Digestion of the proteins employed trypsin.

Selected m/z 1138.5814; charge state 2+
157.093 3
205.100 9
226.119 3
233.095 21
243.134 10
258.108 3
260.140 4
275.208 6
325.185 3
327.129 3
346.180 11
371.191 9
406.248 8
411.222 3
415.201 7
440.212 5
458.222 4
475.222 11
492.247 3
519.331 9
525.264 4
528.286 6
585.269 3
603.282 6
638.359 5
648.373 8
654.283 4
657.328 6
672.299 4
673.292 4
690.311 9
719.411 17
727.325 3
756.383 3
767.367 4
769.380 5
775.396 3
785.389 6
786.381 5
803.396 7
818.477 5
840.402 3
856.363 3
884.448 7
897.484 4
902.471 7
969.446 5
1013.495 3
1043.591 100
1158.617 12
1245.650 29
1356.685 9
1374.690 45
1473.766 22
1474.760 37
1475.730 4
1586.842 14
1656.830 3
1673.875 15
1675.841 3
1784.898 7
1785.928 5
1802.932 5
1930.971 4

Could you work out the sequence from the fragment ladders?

The 2+ precursor at m/z 1138.5814 corresponds to a neutral mass of 2275.148 Da.

Reading the y ions from the C-terminus, with water plus a proton (19.018) as the start:
y2 275.208: +256.190 = perhaps K + K
y3 406.248: +131.040 = M
y4 519.331: +113.083 = L/I
y5 648.373: +129.042 = E
y6 719.411: +71.038 = A
y7 818.477: +99.066 = V
y9 1043.591: +225.114 = a gap that could be P + Q
y10 1158.617: +115.026 = D
y11 1245.650: +87.033 = S
y12 1374.690: +129.040 = E
y13 1473.766: +99.076 = V
y14 1586.842: +113.076 = L/I
y15 1673.875: +87.033 = S
y17 1930.971: +257.096 = a gap that could be C(+57.02) + P, or E + Q
Last y ion to whole peptide (MH+): 345.18 = a gap that this step does not resolve

b fragments, read from the N-terminus, starting with one proton (1.007):
b2 233.095: +232.088 = a gap that could be M + T
b3 346.180: +113.085 = L/I
b4 475.222: +129.042 = E
b5 603.282: +128.060 = Q
b6 690.311: +87.029 = S
b7 803.396: +113.085 = L/I
b8 902.471: +99.075 = V

Result: (232.088 Da)LEQSLVESD(225.114 Da)VAELM(256.190 Da), incomplete where a mass is shown. Each L may be isoleucine.

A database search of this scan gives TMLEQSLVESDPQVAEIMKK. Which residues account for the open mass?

232.088 Da is TM, whose residues add up to 232.088.
225.114 Da is PQ, whose residues add up to 225.111.
256.190 Da is KK, whose residues add up to 256.190.
Calculated mass 2275.144 Da; observed 2275.148 Da.

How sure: confident, 99%
Identified fragments:
1043.59 → y9
1374.69 → y12
1474.76 → y13 13C
1245.65 → y11
1473.77 → y13
233.10 → b2
719.41 → y6
1673.88 → y15
1586.84 → y14
1158.62 → y10
346.18 → b3
475.22 → b4
243.13 → internal LE
1356.69 → y12-H2O
519.33 → y4
371.19 → internal LEQ
690.31 → b6
205.10 → a2
648.37 → y5
406.25 → y3
902.47 → b8
803.40 → b7
884.45 → b8-H2O
1784.90 → y16-NH3
785.39 → b7-H2O
603.28 → b5
275.21 → y2
818.48 → y7
440.21 → internal DPQV
672.30 → b6-H2O
525.26 → internal PQVAE
673.29 → b6-NH3
1930.97 → y17
260.14 → internal MK
458.22 → internal LEQS
775.40 → a7
585.27 → b5-H2O
258.11 → internal EQ
325.19 → internal PQV
226.12 → internal PQ
1013.50 → b9-H2O